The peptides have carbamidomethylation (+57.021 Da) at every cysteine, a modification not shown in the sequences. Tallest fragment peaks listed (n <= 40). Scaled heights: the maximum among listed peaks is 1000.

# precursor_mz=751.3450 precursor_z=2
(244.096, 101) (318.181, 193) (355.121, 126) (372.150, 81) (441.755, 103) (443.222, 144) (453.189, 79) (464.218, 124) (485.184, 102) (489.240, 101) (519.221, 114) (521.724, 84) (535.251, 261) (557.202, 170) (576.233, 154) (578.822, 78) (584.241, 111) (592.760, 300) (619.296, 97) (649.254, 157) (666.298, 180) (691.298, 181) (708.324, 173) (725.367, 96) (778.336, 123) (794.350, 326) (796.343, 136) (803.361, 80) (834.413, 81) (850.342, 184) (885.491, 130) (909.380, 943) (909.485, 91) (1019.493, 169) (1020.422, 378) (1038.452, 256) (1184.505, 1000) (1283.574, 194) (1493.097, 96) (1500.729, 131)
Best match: FAVFQDQMAEMGK (0.99)
Theoretical neutral mass: 1500.6741 Da; Precursor error: +0.9 ppm; Matched intensity: 63%; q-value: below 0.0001; Observed mass: 1500.675 Da
Interpreted peaks: y10 at 1184.51, y8 at 909.38, y9-NH3 at 1020.42, y7 at 794.35, y10²⁺ at 592.76, y5 at 535.25, b9 at 1038.45, y11 at 1283.57, b3 at 318.18, b6-NH3 at 691.30, y6 at 666.30, b6 at 708.32, y4 at 464.22, y9²⁺ at 519.22, y10-NH3²⁺ at 584.24, int. QDQ at 372.15

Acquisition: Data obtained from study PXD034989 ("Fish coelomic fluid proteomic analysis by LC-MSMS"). Proteins were cut into peptides with trypsin. Acquired on timsTOF Pro.